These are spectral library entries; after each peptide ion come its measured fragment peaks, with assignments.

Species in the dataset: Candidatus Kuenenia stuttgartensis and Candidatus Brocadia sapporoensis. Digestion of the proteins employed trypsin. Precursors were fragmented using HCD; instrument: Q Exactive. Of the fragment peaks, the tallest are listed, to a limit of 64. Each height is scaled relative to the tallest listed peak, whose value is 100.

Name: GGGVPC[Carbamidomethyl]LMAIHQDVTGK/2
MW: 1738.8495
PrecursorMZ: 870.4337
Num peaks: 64
120.081 15
127.050 9
129.103 100 y1-H2O
130.086 15 y1-NH3
136.076 32
141.102 15
143.118 14
147.113 33 y1
157.134 13
167.081 11
169.098 11
169.134 10
172.073 25 b3
175.119 29
185.092 9
186.124 10 y2-H2O
187.145 70
201.126 21
204.135 27 y2
215.139 26
225.136 9
229.118 20
230.098 20
232.142 27
243.147 68 a4
255.146 13
258.092 55
258.182 15
269.128 11
271.141 12 b4
272.173 12
280.168 15
300.157 13
305.183 30 y3
371.177 31 PC[Carbamidomethyl]L internal
404.253 10 y4
416.159 9
418.209 10
468.248 9
500.242 15
502.220 10 PC[Carbamidomethyl]LM internal
519.281 10 y5
529.242 19
533.748 10
573.255 13 PC[Carbamidomethyl]LMA internal
647.341 15 y6
735.372 38 y13++
784.399 50 y7
795.396 9
823.401 9
849.367 10
854.381 11
860.376 13
897.473 13
933.424 10
968.522 18 y9
972.440 13
1004.478 10
1066.485 10
1099.557 24 y10
1165.556 12
1212.653 17 y11
1372.682 9 y12
1469.729 41 y13
Est. probability: 99%

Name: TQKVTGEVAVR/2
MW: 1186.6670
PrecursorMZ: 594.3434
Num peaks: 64
84.045 5 E-H2O immonium
84.082 25 K-NH3 immonium
86.097 4
91.058 2
101.072 3 Q immonium
101.108 2 K immonium
110.072 4
119.082 58
120.080 3
129.103 90
136.076 3
147.113 2
158.093 3 y1-NH3
169.061 2
175.120 22 y1
183.150 8
186.088 5
195.077 25
202.119 7 a2
210.161 3
212.104 8 b2-H2O
213.088 3 b2-NH3
228.171 4 KV internal
230.114 65 b2
239.151 7
240.135 15
257.161 5 y2-NH3
274.188 3 y2
279.146 2
280.130 6
285.010 3
305.162 4
323.172 2
328.199 3 y3-NH3
339.203 2
340.200 4 b3-H2O
341.182 4 b3-NH3
345.226 5 y3
355.071 3
356.072 5
358.209 8 b3
384.225 5
387.187 3 VTGE internal
439.268 7 b4-H2O
440.259 3
444.295 15 y4
457.279 23 b4
458.226 3
470.783 3 y9-H2O++
471.278 4 y9-NH3++
479.789 18 y9++
534.812 5 y10-H2O++
535.309 5 y10-NH3++
557.297 2
567.820 2
573.339 4 y5
585.341 2 prec-H2O++
630.359 27 y6
687.384 3
713.393 3 y7-H2O
731.407 100 y7
812.463 2 y8-H2O
830.476 76 y8
958.571 47 y9
Est. probability: 99%

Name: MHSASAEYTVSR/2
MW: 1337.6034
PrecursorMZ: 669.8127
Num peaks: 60
92.906 5
104.824 5
110.072 77 H immonium
117.584 5
129.103 27
136.077 9 Y immonium
141.066 11
141.102 5
143.119 8
147.114 15
148.088 9
153.579 6
158.094 6 y1-NH3
166.061 24
167.056 13
174.114 6
175.120 20 y1
193.108 6
196.091 11
209.040 8
215.141 14
221.105 7
225.045 10
225.099 8 HS internal
227.041 7
229.120 8
236.971 5
239.095 9
241.113 19 a2
252.081 31
253.093 6
255.113 6
269.108 100 b2
275.127 6
299.061 6
301.021 6
338.128 5 b3-H2O
355.070 6
356.140 13 b3
359.029 40
361.028 40
370.306 5
377.117 5
377.166 6
414.246 18
512.251 5
595.284 8 y11-H2O++
604.292 13 y11++
605.284 6
625.327 9 y5
652.348 6
825.408 13 y7
912.437 22 y8
983.479 22 y9
984.460 10
1052.502 12 y10-H2O
1070.327 7
1070.515 67 y10
1072.517 9
1130.338 8
Est. probability: 99%

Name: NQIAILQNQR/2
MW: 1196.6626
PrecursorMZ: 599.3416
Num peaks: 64
84.045 13 Q-NH3 immonium
84.082 22
85.012 4
86.097 72 L/I immonium
87.056 24 a1
88.040 6
101.072 8 Q immonium
102.056 5
103.022 3
110.072 20
115.051 9
120.082 11
129.067 4
129.103 27
130.087 6
132.077 63
136.076 20
147.113 10
157.134 5 IA-CO internal
175.120 22 y1
178.054 8
183.150 15
184.073 5
185.129 4 IA internal
198.088 4
199.181 8
201.124 4
209.057 14
211.145 5
214.157 4 QI-CO internal
215.115 5 a2
225.099 5 b2-H2O
226.083 43 b2-NH3
242.150 6 QI internal
243.110 100 b2
249.161 8
286.178 5
293.161 7
294.146 5
298.214 4 IAI internal
301.187 4
303.179 6 y2
311.173 8
318.178 5
321.157 5
322.139 5
338.184 4 b3-H2O
339.168 12 b3-NH3
356.194 33 b3
400.194 7 y3-NH3
410.205 6 b4-NH3
417.221 8 y3
427.233 9 b4
528.256 4 y4-NH3
545.280 18 y4
658.366 36 y5
771.451 32 y6
842.488 74 y7
858.460 5
859.442 4
955.572 40 y8
957.563 4
973.472 5
987.500 5
Est. probability: 99%